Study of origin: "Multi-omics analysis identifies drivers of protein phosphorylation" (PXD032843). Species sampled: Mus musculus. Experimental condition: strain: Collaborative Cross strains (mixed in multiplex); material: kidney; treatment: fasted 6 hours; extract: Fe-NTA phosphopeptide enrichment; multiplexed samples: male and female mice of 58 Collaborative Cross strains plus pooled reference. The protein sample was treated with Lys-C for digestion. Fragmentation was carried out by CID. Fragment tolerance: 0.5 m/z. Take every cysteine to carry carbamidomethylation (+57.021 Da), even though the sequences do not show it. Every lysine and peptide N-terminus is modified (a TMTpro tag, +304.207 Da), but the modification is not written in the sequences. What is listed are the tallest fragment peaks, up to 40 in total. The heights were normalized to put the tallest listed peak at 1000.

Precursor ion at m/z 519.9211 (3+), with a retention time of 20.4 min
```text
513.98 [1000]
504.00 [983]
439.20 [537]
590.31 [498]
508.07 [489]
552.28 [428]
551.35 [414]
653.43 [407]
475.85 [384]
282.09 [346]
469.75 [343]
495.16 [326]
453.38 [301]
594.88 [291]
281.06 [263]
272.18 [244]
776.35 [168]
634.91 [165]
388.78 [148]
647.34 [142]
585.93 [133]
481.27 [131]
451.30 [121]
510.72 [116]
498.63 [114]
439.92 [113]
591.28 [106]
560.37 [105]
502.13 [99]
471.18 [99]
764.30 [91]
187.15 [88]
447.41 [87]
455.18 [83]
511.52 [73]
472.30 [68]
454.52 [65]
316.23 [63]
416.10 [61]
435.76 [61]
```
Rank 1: EGVGEETLS[Phospho]PR (confidence 0.95)
Precursor mass error: +0.4 ppm | Explained intensity: 53% | Cleavages seen: 7 of 10 | Protein's organism: Mus musculus | Peptide ends: one end was not made by the enzyme
Marked peaks:
```text
513.98 [1000] <none>
504.00 [983] <b7++>
439.20 [537] <y3>
590.31 [498] <b3>
508.07 [489] <none>
552.28 [428] <y4>
551.35 [414] <b8-H2O++>
653.43 [407] <y5>
475.85 [384] <none>
282.09 [346] <none>
469.75 [343] <none>
495.16 [326] <none>
453.38 [301] <b6++>
594.88 [291] <b9-H3PO4++>
281.06 [263] <none>
272.18 [244] <y2>
776.35 [168] <b5>
634.91 [165] <b9-H2O++>
388.78 [148] <b5++>
647.34 [142] <b4>
585.93 [133] <none>
481.27 [131] <none>
451.30 [121] <none>
510.72 [116] <none>
498.63 [114] <none>
439.92 [113] <none>
591.28 [106] <b3 M+1>
560.37 [105] <b8++>
502.13 [99] <none>
471.18 [99] <none>
764.30 [91] <y6-H2O>
187.15 [88] <none>
447.41 [87] <y7-H2O++>
455.18 [83] <none>
511.52 [73] <none>
472.30 [68] <none>
454.52 [65] <none>
316.23 [63] <none>
416.10 [61] <none>
435.76 [61] <y8-H3PO4++>
```